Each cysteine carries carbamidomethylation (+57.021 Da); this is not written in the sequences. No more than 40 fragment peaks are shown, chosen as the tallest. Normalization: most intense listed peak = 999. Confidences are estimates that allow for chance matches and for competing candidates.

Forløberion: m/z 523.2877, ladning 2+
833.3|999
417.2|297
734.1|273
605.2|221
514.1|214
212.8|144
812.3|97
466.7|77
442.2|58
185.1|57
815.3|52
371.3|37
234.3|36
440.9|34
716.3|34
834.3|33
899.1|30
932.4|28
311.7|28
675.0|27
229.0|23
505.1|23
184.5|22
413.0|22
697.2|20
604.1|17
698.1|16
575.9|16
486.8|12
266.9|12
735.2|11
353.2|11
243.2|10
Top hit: LVVEYAHSK (prob. 0.99)
Bonds covered: 6 of 8 | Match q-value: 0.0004 | Source protein: Fructose-bisphosphate aldolase (C8U37_11733, A0A2T5IF45) | Position in protein: 123-131 | Neutral mass: 1044.561 Da | Residues the ladder does not order: A6-H7, S8-K9
Marked peaks:
y(7): 833.3
y(7)^2: 417.2
y(6): 734.1
y(5): 605.2
parent-H2O^2: 514.1
b(2) or y(4)-H2O^2: 212.8
b(7): 812.3
y(8)^2: 466.7
y(4): 442.2
a(2): 185.1
y(7)-H2O: 815.3
b(4): 440.9
y(6)-H2O: 716.3
y(7) M+1: 834.3
y(8): 932.4
a(4): 413.0
b(5): 604.1
y(6) M+1: 735.2

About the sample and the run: The material is from Trichococcus patagoniensis. Sample conditions: strain: DSM 18806T; material: cells; treatment: growth at 0 °C; extract: French press lysate, in-gel tryptic digest; fraction: gel slice c. The protein sample was treated with trypsin for digestion. MS2 spectra: CID, acquired on LTQ Orbitrap. Fragment masses are of low resolution, good to about 0.5 m/z.